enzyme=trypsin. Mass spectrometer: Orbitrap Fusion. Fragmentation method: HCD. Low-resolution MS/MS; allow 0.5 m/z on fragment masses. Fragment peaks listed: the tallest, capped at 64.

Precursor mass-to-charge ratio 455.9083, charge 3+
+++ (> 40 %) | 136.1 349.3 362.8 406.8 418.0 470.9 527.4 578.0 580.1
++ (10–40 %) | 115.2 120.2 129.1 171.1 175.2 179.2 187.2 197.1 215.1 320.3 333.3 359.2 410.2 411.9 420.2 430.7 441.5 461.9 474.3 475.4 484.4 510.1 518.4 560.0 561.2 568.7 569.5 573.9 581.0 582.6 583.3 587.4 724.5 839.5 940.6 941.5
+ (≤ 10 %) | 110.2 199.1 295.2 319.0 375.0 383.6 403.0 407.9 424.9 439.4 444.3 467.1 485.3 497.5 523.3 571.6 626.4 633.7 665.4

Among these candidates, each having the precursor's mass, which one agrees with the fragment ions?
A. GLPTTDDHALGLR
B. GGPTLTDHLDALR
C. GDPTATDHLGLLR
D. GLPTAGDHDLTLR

GGPTLTDHLDALR, labeled B. Looking at matched b and y ions, we get 3 for A, 14 for B, 3 for C and 4 for D.

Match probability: 99%
Assignments: y10²⁺ (578.0), y11³⁺ (418.0), y9²⁺ or b6 (527.4), y6²⁺ (362.8), y8²⁺ (470.9), y5 (587.4), y4 (474.3), y1 (175.2), y3 (359.2), y7²⁺ (420.2), y8 (940.6), y6 (724.5), y7 (839.5), y8 13C (941.5), b2 (115.2), y11²⁺ (626.4), Imm-H (110.2), b4-H2O (295.2)